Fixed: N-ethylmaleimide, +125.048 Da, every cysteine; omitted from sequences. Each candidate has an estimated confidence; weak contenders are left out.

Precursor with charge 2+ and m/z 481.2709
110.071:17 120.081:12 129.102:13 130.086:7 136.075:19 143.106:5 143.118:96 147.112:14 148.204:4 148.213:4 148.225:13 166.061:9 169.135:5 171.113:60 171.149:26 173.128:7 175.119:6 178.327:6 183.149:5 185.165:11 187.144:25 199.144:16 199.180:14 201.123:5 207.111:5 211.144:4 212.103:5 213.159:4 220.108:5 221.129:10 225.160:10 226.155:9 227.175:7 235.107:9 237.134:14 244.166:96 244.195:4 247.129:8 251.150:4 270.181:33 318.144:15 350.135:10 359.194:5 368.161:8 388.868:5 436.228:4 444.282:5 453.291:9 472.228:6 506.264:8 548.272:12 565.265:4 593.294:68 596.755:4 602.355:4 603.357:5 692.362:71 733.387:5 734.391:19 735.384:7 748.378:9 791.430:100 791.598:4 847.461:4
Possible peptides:
1. AVVVSFDPK [0.99]
PTMs: none; Precursor mass error: -0.8 ppm; Explained intensity: 65%; Bonds covered: 7 of 8; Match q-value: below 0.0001; Specificity: one end was not made by the enzyme
Peak labels: 147.112 y(1)+ +K | 244.166 y(2)+ +P | 359.194 y(3)+ +D | 506.264 y(4)+ +F | 593.294 y(5)+ +S | 692.362 y(6)+ +V | 791.430 y(7)+ +V | 171.113 b(2)+ +AV | 270.181 b(3)+ +V | 603.357 b(6)+ +VSF | 129.102 y(1)-H2O+ | 130.086 y(1)-NH3+ | 226.155 y(2)-H2O+ | 143.118 a(2)+ | 171.149 int(VV-CO) | 199.144 int(VV) | 207.111 int(SF-CO) | 235.107 int(SF) | 350.135 int(SFD) | 120.081 F immonium

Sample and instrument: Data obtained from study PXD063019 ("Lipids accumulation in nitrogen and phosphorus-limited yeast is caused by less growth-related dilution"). Species listed for the study: Yarrowia lipolytica and Rhodotorula toruloides. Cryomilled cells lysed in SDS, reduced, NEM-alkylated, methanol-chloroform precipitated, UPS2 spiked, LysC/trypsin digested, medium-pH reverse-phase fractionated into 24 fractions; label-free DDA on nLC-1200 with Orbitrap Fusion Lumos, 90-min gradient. Conditions of this sample: strain: IFO0880; material: cells; method: label-free data-dependent acquisition, Orbitrap Fusion Lumos. Digested with trypsin. The experiment used HCD for fragmentation.